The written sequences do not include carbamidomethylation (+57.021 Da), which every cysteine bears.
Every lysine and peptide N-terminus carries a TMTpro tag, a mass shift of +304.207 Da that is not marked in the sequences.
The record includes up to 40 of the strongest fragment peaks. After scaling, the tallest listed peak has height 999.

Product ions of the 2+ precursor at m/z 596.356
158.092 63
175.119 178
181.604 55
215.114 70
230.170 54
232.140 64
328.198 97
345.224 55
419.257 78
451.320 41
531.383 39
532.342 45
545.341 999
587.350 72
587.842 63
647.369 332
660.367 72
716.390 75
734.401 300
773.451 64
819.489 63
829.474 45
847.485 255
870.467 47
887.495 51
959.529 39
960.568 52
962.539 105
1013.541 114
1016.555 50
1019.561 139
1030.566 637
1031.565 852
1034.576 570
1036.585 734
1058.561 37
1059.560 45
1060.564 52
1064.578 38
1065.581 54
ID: NLDSIIGR
Est. probability: 99%
Formula: C45[13C]7H91N13[15N]2O16
Intensity explained: 45%
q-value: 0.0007
Protein: Serine/threonine-protein phosphatase PP1-alpha catalytic subunit (Ppp1ca, P62137)
Taxon: Mus musculus
Measured neutral mass: 1190.697 Da
Termini: one end was not made by the enzyme
Peak identities: 158.09 [y(1)-NH3], 175.12 [y(1)], 215.11 [y(2)-NH3], 232.14 [y(2)], 328.20 [y(3)-NH3], 345.22 [y(3)], 419.26 [b(1)], 532.34 [b(2)], 545.34 [y(5)], 587.35 [parent-H2O++], 587.84 [parent-NH3++], 647.37 [b(3)], 660.37 [y(6)], 716.39 [b(4)-H2O], 734.40 [b(4)], 773.45 [y(7)], 819.49 [a(5)], 829.47 [b(5)-H2O], 847.49 [b(5)], 960.57 [b(6)]

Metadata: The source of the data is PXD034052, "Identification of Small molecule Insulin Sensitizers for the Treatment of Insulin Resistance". Derived from Mus musculus. Experimental condition: multiplex: pooled TMTpro-16plex channels of mixed experimental conditions. The proteins were cleaved with trypsin. MS2 spectra: HCD, acquired on Orbitrap Eclipse.